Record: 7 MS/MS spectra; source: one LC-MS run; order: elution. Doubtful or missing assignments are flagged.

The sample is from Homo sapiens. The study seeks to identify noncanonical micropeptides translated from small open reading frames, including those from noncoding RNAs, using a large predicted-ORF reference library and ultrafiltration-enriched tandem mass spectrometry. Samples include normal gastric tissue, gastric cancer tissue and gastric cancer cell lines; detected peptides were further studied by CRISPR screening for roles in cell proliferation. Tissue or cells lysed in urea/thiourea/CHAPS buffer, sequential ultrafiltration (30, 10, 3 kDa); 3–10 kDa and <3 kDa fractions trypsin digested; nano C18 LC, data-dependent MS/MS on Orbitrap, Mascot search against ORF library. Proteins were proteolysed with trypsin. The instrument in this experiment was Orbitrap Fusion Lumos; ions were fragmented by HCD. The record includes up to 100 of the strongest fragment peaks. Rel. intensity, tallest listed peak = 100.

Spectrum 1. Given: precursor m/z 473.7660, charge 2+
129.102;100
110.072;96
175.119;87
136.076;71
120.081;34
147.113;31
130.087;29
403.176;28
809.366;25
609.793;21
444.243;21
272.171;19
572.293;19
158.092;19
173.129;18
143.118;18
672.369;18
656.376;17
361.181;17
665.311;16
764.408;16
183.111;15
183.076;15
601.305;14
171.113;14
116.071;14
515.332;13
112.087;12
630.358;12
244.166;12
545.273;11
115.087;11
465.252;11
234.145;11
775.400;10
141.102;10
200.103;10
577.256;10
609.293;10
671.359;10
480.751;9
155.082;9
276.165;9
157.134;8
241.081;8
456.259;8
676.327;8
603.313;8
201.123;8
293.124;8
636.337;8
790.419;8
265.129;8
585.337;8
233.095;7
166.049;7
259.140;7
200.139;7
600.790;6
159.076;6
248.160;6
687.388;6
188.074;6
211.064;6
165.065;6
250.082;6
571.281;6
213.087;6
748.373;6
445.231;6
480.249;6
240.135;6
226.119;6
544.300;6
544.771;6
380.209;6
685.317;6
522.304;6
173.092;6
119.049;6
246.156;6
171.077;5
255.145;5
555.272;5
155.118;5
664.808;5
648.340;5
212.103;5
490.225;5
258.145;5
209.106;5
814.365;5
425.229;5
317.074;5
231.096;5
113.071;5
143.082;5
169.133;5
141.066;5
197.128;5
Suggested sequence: [Delta:H(2)C(2)]-RGANFVTR (0.75); else another sequence or form (0.25)
Peak identities:
| m/z | ion |
|---|---|
| 175.12 | y1+ |
| 120.08 | imm(F) |
| 572.29 | b5+ |
| 158.09 | y1-NH3+ |
| 764.41 | y7+ |
| 112.09 | imm(R-NH3) |
| 465.25 | precursor-NH3++ |
| 671.36 | b6+ |
| 276.17 | y2+ |
| 636.34 | y5+ |
| 259.14 | y2-NH3+ |
| 544.30 | a5+ |
| 522.30 | y4+ |
| 555.27 | b5-NH3+ |
| 425.23 | b4+ |

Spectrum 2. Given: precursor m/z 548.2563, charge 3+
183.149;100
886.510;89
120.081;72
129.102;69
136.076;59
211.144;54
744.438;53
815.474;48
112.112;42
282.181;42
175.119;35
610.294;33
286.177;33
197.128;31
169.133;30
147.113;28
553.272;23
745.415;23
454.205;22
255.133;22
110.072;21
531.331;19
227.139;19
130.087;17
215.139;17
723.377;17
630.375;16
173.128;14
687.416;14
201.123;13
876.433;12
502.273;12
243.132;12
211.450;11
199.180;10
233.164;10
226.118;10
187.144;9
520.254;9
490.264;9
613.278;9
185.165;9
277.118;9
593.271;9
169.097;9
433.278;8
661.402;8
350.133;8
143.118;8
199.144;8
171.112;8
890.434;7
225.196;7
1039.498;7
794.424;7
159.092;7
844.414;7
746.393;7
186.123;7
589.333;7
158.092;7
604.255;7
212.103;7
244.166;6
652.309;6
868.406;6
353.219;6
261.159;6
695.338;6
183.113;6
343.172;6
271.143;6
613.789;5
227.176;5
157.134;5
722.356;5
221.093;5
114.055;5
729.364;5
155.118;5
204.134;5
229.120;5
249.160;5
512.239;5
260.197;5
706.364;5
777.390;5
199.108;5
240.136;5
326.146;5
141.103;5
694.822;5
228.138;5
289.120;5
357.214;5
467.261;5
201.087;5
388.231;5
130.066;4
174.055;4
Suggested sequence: [Delta:H(2)C(2)]-IDYGEYMDKNNVR (0.70); else another sequence or form (0.30)
Peak identities:
| m/z | ion |
|---|---|
| 136.08 | imm(Y) |
| 112.11 | a1+ |
| 175.12 | y1+ |
| 255.13 | b2+ |
| 227.14 | a2+ |
| 630.38 | y5+ |
| 876.43 | y7+ |
| 502.27 | y4+ |
| 243.13 | y4-NH3++ |
| 520.25 | y8++ |
| 613.28 | y10++ |
| 1039.50 | y8+ |
| 158.09 | y1-NH3+ |
| 604.26 | b5+ |
| 694.82 | y11++ |
| 388.23 | y3+ |

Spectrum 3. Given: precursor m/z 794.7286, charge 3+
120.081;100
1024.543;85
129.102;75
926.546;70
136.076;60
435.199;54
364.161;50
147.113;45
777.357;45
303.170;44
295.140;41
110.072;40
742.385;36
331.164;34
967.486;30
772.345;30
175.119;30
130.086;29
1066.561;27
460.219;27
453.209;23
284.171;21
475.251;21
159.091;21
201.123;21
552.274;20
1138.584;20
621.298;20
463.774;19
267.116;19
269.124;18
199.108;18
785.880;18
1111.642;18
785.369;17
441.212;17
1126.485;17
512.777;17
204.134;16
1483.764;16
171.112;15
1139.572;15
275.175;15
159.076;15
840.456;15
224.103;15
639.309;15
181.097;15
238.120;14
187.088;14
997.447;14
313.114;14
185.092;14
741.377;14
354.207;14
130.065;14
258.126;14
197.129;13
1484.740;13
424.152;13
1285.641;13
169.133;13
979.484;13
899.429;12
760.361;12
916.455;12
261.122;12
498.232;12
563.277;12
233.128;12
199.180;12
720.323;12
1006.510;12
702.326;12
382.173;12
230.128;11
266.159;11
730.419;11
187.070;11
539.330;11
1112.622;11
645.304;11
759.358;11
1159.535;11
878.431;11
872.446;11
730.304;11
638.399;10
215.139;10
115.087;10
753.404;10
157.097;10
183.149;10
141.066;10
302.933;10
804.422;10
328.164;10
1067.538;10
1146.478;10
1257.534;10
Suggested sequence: [Delta:H(2)C(2)]-GGPGSAVSPYPTFNPSSDVAALHK (0.90)
Peak identities:
| m/z | ion |
|---|---|
| 120.08 | imm(F) |
| 1024.54 | y10+ |
| 129.10 | y1-H2O+ |
| 136.08 | imm(Y) |
| 435.20 | b6-H2O+ |
| 364.16 | b5-H2O+ |
| 147.11 | y1+ |
| 295.14 | b4+ |
| 110.07 | imm(H) |
| 742.39 | y14++ |
| 130.09 | y1-NH3+ |
| 460.22 | int(PTFN) |
| 453.21 | b6+ |
| 284.17 | y2+ |
| 552.27 | b7+ |
| 1138.58 | y11+ |
| 621.30 | b8-H2O+ |
| 512.78 | y10++ |
| 1483.76 | y14+ |
| 840.46 | y8+ |
| 639.31 | b8+ |
| 238.12 | b3+ |
| 1285.64 | y12+ |
| 899.43 | b10+ |
| 382.17 | b5+ |
| 266.16 | y2-H2O+ |
| 539.33 | y5+ |
| 872.45 | y16++ |
| 638.40 | y6+ |
| 141.07 | b2+ |

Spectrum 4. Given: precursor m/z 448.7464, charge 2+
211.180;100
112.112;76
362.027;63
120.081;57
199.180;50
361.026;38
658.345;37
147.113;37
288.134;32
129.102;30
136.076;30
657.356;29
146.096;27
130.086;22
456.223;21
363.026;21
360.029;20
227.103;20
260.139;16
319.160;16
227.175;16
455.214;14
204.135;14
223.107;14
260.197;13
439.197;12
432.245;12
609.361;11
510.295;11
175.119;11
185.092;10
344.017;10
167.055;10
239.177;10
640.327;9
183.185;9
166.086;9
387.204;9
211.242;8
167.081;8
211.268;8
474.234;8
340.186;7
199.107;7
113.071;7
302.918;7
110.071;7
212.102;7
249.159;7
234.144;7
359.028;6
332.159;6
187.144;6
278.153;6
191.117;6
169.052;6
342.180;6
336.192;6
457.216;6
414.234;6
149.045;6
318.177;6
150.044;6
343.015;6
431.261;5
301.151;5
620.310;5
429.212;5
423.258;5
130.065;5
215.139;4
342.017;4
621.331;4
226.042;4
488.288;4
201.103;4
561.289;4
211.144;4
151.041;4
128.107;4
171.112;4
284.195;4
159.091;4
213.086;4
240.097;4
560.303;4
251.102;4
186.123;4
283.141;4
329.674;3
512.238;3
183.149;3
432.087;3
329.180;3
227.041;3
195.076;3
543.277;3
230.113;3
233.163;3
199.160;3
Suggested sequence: [Delta:H(2)C(2)]-FNVSYLK (0.90)
Peak identities:
| m/z | ion |
|---|---|
| 120.08 | imm(F) |
| 147.11 | y1+ |
| 288.13 | b2+ |
| 129.10 | y1-H2O+ |
| 136.08 | imm(Y) |
| 146.10 | a1+ |
| 130.09 | y1-NH3+ |
| 456.22 | b4-H2O+ |
| 260.14 | a2+ |
| 260.20 | y2+ |
| 609.36 | y5+ |
| 510.30 | y4+ |
| 387.20 | b3+ |
| 474.23 | b4+ |
| 301.15 | int(NVS) |
| 423.26 | y3+ |
| 283.14 | int(NVS-H2O) |

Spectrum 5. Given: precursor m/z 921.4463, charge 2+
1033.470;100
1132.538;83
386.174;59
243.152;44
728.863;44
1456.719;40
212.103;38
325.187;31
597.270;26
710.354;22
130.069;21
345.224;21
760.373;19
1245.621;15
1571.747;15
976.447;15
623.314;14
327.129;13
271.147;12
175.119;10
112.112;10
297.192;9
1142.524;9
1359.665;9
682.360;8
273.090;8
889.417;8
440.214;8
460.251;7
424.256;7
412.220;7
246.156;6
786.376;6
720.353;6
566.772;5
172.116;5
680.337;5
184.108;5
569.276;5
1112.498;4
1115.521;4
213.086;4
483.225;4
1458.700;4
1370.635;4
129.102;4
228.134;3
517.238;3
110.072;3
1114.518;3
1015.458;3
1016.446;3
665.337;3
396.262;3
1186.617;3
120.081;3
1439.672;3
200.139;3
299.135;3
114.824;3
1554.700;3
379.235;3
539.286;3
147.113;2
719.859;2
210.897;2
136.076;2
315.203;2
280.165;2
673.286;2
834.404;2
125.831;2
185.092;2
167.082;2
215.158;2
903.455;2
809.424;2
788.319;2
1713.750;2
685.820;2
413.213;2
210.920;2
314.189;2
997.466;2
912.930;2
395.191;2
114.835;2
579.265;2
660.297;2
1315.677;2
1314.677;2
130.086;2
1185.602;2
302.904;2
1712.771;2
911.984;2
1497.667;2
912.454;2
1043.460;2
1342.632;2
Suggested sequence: [Delta:H(2)C(2)]-IMDPNIVGSEHYDVAR (0.90)
Peak identities:
| m/z | ion |
|---|---|
| 1033.47 | y9+ |
| 1132.54 | y10+ |
| 386.17 | b3+ |
| 243.15 | a2+ |
| 728.86 | y13++ |
| 1456.72 | y13+ |
| 212.10 | int(PN) |
| 325.19 | int(PNI) |
| 597.27 | b5+ |
| 710.35 | b6+ |
| 345.22 | y3+ |
| 760.37 | y6+ |
| 1245.62 | y11+ |
| 1571.75 | y14+ |
| 976.45 | y8+ |
| 623.31 | y5+ |
| 327.13 | int(DPN) |
| 271.15 | b2+ |
| 175.12 | y1+ |
| 112.11 | a1+ |
| 1359.67 | y12+ |
| 682.36 | a6+ |
| 889.42 | y7+ |
| 440.21 | int(DPNI) |
| 460.25 | y4+ |
| 424.26 | int(PNIV) |
| 246.16 | y2+ |
| 786.38 | y14++ |
| 720.35 | y13-NH3++ |
| 566.77 | y10++ |
| 680.34 | y12++ |
| 184.11 | int(PN-CO) |
| 569.28 | a5+ |
| 1115.52 | y10-NH3+ |
| 213.09 | int(DP) |
| 483.23 | b4+ |
| 228.13 | int(NI) |
| 517.24 | y9++ |
| 110.07 | imm(H) |
| 1114.52 | y10-H2O+ |
| 1015.46 | y9-H2O+ |
| 1016.45 | y9-NH3+ |
| 200.14 | int(NI-CO) |
| 719.86 | y13-H2O++ |
| 136.08 | imm(Y) |
| 185.09 | int(DP-CO) |
| 809.42 | b7+ |
| 912.93 | precursor-NH3++ |
| 579.27 | b5-H2O+ |
| 1497.67 | b13+ |
| 1342.63 | y12-NH3+ |

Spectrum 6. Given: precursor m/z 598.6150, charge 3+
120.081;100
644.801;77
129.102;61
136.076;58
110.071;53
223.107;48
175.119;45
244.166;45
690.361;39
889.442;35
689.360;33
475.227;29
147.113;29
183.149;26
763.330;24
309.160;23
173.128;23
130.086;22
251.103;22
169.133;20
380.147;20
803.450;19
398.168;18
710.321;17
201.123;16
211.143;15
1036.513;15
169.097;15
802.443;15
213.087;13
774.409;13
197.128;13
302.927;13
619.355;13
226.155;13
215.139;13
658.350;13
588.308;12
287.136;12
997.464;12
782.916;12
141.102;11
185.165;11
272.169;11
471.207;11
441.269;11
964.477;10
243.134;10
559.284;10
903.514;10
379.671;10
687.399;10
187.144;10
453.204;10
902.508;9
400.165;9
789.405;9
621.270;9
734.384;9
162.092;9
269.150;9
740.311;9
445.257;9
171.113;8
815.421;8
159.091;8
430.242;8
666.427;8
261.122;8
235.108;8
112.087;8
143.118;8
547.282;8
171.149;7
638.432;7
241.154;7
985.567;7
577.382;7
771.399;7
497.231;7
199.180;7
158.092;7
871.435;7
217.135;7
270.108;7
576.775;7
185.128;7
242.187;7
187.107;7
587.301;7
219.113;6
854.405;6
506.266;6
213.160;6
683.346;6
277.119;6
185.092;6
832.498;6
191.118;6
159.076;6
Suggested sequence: [Acetyl]-RVFITDDFHDMMPK (0.80); else another sequence or form (0.20)
Peak identities:
| m/z | ion |
|---|---|
| 120.08 | imm(F) |
| 644.80 | b10++ |
| 129.10 | y1-H2O+ |
| 110.07 | imm(H) |
| 244.17 | y2+ |
| 889.44 | b7+ |
| 147.11 | y1+ |
| 130.09 | y1-NH3+ |
| 710.32 | b11++ |
| 1036.51 | b8+ |
| 774.41 | b6+ |
| 226.16 | y2-H2O+ |
| 379.67 | y6++ |
| 453.20 | y7++ |
| 621.27 | y5+ |
| 445.26 | b3+ |
| 112.09 | imm(R-NH3) |
| 871.44 | b7-H2O+ |

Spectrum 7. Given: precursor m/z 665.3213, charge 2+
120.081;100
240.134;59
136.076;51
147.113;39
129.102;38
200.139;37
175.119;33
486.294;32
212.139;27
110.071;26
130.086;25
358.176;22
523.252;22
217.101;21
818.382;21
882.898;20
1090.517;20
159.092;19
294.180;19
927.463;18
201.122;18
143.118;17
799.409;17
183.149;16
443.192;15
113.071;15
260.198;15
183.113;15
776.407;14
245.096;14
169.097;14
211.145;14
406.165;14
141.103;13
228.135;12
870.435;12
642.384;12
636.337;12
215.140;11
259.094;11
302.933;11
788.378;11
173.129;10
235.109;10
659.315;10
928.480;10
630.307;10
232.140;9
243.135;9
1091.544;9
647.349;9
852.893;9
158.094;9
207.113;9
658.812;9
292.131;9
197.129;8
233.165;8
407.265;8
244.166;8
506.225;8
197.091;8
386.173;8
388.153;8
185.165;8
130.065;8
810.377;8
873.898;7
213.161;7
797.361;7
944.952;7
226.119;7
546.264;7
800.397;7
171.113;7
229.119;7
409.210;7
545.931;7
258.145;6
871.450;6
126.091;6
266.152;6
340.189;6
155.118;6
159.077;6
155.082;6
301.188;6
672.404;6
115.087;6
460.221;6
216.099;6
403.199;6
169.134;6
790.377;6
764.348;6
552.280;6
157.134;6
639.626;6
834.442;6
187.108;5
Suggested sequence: [Delta:H(2)C(2)]-VNYGAYINDFK (0.85); else another sequence or form (0.15)
Peak identities:
| m/z | ion |
|---|---|
| 120.08 | imm(F) |
| 240.13 | b2+ |
| 136.08 | imm(Y) |
| 147.11 | y1+ |
| 129.10 | y1-H2O+ |
| 212.14 | a2+ |
| 130.09 | y1-NH3+ |
| 523.25 | y4+ |
| 1090.52 | y9+ |
| 294.18 | y2+ |
| 927.46 | y8+ |
| 799.41 | y6+ |
| 443.19 | b4-NH3+ |
| 870.44 | y7+ |
| 636.34 | y5+ |
| 292.13 | int(YGA) |
| 506.23 | y4-NH3+ |
| 386.17 | b3-NH3+ |
| 409.21 | y3+ |
| 126.09 | b1+ |
| 460.22 | b4+ |
| 403.20 | b3+ |
| 790.38 | b7-NH3+ |